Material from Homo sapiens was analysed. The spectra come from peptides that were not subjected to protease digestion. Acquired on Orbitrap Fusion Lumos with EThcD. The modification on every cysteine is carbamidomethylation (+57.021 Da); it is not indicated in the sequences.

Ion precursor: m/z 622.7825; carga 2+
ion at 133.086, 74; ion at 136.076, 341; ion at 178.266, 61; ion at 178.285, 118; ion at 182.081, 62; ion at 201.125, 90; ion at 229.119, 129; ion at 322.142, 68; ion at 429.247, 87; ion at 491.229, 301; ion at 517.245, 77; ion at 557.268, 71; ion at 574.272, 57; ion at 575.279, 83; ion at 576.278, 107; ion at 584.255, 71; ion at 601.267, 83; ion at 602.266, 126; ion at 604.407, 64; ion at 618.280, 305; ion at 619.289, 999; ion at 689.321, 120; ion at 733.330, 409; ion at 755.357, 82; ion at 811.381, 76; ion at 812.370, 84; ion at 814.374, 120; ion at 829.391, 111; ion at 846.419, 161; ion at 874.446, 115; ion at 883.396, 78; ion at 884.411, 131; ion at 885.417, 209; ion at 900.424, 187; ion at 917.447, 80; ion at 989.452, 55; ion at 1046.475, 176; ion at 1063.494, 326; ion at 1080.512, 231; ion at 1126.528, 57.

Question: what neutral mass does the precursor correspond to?
Evaluating 2 × (m/z − 1.00728) gives 1243.550 Da.

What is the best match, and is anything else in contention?
EVMNQNLAYY 99%

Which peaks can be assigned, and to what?
619.289 (c5); 733.330 (c6); 136.076 (imm(Y)); 1063.494 (b9); 618.280 (c5-H); 491.229 (c4); 1080.512 (c9); 885.417 (y7); 900.424 (b8); 1046.475 (b9-NH3); 846.419 (c7); 229.119 (b2); 602.266 (b5); 829.391 (b7); 201.125 (a2); 812.370 (b7-NH3); 755.357 (z6); 917.447 (c8); 883.396 (b8-NH3); 811.381 (b7-H2O); 584.255 (b5-H2O); 182.081 (y1)